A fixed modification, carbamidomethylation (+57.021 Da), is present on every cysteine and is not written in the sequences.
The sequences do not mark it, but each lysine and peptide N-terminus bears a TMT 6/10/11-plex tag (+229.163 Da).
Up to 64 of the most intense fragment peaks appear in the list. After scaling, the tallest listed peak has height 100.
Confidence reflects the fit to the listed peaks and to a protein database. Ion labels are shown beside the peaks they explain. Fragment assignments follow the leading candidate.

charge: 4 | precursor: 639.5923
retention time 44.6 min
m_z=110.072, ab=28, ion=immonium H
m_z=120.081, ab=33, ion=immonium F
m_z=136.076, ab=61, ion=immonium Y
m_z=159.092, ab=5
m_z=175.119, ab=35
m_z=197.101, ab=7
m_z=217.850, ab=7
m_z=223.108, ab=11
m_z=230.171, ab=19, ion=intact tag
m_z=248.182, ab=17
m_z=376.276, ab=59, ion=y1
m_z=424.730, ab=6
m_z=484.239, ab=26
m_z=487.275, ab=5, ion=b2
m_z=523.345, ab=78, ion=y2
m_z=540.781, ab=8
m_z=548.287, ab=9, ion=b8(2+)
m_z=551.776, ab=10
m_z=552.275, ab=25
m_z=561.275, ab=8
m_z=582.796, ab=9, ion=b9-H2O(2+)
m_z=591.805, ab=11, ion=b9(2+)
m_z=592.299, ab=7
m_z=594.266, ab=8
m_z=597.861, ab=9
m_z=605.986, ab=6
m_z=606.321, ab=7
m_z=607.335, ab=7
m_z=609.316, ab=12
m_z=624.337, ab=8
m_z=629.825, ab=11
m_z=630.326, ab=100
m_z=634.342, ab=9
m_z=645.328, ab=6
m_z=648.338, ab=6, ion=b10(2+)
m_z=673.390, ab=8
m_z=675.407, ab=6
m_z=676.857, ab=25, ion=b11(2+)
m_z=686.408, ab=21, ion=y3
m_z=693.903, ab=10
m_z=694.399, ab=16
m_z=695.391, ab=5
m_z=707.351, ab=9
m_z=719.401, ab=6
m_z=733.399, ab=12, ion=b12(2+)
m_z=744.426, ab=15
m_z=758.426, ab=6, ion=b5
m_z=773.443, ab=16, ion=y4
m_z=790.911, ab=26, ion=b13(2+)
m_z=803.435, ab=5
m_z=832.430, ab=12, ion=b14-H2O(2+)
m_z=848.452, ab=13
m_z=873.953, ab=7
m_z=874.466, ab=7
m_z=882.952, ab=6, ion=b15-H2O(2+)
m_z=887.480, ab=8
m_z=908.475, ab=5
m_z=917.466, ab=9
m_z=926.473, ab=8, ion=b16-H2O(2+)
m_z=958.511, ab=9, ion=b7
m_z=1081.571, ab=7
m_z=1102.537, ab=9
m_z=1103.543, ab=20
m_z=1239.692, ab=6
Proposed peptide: EQTGLEAHSLGLDTTSYFK, very strong, 99%
Mods: only the fixed ones; Explained intensity: 47%; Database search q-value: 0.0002; Protein match: Lanosterol synthase (Lss, P48450); Position in protein: 48-66; Residues the ladder does not order: E1-Q2, T3-L5, E6-A7

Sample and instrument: The sample was prepared from Rattus norvegicus. Sample conditions: material: adenohypophysis; multiplexed conditions: negative control and GnRH (gonadorelin) treated. Digestion protease: trypsin. Measured on Q Exactive HF (HCD).